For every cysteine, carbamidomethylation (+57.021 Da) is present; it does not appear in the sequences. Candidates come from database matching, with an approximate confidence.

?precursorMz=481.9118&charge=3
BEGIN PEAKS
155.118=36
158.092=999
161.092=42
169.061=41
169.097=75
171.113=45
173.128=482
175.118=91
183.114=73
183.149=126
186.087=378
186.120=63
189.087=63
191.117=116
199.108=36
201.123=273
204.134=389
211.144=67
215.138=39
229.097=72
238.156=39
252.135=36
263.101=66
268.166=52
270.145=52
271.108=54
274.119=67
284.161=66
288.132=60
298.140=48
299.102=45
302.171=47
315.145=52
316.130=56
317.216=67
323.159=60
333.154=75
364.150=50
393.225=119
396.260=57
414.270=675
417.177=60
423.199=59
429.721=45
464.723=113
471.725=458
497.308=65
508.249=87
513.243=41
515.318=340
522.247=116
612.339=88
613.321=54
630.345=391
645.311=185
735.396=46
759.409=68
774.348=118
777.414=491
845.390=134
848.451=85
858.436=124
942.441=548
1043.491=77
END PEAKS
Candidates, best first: {"VTSLTPAEHDAFR": "99%"}
Modifications: none; Elemental formula: C63H98N18O21; Theoretical neutral mass: 1442.7154 Da; Error: -1.3 ppm; Matched intensity: 48%; Cleavages seen: 9 of 12; From protein: TRAP dicarboxylate transporter, DctP subunit (Rmet_1150, Q1LP90); Protein positions: 301-313; Organism: Cupriavidus metallidurans; Neutral mass: 1442.714 Da; Order taken from the database: V1-T2, S3-L4, A11-F12
Ion assignments:
y1 175.118
y3 393.225
y4 508.249
y5 645.311
y5^2 323.159
y6 774.348
y7 845.390
y7^2 423.199
y8 942.441
y8^2 471.725
y9 1043.491
y9^2 522.247
b2 201.123
y1-17 158.092
y9-18^2 513.243
b2-18 183.114
b3-18 270.145
a2 173.128
TS-28 internal 161.092
PA internal 169.097
TP-28 internal 171.113
TS internal 189.087
TP internal 199.108
LT internal 215.138
TSL-18 internal 284.161
PAE internal 298.140
TSL internal 302.171
Probable second peptide in the scan: NAFNTPIGK, 2+, precursor 481.26. Ions: b2 186.087, y2 204.134, y3 317.216, b3 333.154, y4 414.270, y5 515.318

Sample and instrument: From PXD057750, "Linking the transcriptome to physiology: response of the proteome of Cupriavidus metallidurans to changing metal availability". This one is from Cupriavidus metallidurans CH34. Sample conditions: medium: Tris-buffered mineral salt medium with sodium gluconate. Protein digestion was performed with trypsin. MS/MS on Orbitrap Exploris 480, fragmentation by HCD.